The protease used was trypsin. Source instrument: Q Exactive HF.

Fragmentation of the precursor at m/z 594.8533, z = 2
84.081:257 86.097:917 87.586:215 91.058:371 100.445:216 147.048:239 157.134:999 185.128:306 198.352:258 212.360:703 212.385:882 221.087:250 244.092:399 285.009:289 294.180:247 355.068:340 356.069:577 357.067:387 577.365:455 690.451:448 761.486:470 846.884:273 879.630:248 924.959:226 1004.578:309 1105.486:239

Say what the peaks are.
imm K-17 84.081 | imm L/I 86.097 | a2 157.134 | b2 185.128 | y2 294.180 | y4 577.365 | y5 690.451 | y6 761.486 | y8 1004.578

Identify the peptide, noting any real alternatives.
* ALNEALK[+42.0106]LFK, very strong

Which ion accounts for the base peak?
Ion a2 is the peak at m/z 157.134: the first 2 residues (AL), charge 1+, minus CO.